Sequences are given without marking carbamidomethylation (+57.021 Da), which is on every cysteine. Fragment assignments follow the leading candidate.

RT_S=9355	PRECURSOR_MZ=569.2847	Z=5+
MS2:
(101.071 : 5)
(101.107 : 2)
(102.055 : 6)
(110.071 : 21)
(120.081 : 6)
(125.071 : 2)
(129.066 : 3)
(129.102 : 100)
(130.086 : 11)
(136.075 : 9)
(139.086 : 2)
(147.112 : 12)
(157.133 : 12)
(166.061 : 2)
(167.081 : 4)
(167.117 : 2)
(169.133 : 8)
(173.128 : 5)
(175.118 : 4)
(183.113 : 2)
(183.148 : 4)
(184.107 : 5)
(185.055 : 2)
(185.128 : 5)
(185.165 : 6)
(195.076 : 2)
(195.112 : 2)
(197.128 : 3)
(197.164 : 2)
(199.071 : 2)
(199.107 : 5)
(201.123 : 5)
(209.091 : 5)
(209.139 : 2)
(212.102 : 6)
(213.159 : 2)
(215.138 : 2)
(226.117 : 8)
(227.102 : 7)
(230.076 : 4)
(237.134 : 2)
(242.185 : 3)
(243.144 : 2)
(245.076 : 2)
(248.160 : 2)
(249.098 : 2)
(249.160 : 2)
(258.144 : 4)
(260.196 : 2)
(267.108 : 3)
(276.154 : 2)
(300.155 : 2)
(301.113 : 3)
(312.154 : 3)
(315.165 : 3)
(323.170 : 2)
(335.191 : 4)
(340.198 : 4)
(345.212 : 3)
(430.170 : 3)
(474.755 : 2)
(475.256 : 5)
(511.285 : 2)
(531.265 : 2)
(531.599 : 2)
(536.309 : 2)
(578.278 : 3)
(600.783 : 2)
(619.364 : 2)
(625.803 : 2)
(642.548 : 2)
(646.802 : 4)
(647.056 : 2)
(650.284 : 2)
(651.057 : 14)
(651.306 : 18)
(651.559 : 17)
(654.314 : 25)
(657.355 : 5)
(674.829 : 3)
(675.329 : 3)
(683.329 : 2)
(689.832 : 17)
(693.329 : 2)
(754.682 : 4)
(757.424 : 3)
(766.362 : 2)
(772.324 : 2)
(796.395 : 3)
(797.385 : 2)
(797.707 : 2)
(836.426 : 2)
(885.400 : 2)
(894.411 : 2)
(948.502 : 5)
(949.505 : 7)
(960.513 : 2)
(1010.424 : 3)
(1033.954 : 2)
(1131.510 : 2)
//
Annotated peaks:
y1: 147.112
y2: 248.160
y3: 335.191
y5: 578.278
y7: 766.362
y9: 1010.424
y12++: 674.829
y20++: 1131.510
y20+++: 754.682
y21+++: 797.385
b2: 242.185
b14++: 796.395
b14+++: 531.265
y1-H2O: 129.102
y1-NH3: 130.086
immonium K: 101.107
immonium E: 102.055
b14+++ isotope: 531.599
y12++ isotope: 675.329
Rank 1: LKPNKPVDDEDDKPLKDESTNESTK (0.90)
PTMs: none; Molecular formula: C119H196N32O48; Calculated monoisotopic mass: 2841.3880 Da; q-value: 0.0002

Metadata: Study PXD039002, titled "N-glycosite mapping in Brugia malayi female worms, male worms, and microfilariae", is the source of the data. This sample is of Brugia malayi origin. Experimental condition: material: whole worms; time: adult male; treatment: PNGase F deglycosylation in 18O water; extract: total tryptic peptides (no enrichment). Proteolysis: trypsin. The data come from Q Exactive.